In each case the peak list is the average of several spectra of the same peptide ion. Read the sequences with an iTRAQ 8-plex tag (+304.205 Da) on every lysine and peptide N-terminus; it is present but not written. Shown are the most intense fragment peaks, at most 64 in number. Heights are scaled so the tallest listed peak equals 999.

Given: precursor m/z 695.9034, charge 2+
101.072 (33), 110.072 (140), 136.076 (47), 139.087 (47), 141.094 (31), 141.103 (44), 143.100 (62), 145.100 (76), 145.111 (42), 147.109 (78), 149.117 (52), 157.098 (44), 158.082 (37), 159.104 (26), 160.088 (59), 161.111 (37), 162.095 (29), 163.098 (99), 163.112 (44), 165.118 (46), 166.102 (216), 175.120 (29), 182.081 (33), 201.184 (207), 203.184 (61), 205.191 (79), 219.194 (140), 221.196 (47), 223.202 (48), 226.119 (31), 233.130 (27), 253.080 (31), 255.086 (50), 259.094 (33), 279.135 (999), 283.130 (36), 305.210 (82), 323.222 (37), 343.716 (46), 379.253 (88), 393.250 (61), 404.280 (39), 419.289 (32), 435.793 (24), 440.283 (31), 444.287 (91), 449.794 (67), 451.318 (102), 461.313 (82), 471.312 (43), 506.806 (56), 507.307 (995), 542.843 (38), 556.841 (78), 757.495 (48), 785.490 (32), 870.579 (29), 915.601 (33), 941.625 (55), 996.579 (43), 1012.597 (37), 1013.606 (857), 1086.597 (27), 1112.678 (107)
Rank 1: RPQVLDVPY (very strong, 99%)
Modifications: only the fixed ones; Chemical formula: C57[13C]7H103N16[15N]O17; Theoretical neutral mass: 1389.7923 Da; Bonds covered: 6 of 8; Protein's organism: Escherichia coli; Stretches of unproven order: P2-V4
What each peak is:
mz,ion
182.081,y1
279.135,y2
461.313,b1
785.490,b4
393.250,b4^2
449.794,b5^2
1013.606,b6
507.307,b6^2
1112.678,b7
556.841,b7^2
996.579,b6-NH3
757.495,a4
226.119,internal-PQ
101.072,immonium Q
136.076,immonium Y
305.210,whole tag

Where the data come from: Sample organism: Escherichia coli. Frag. method: HCD.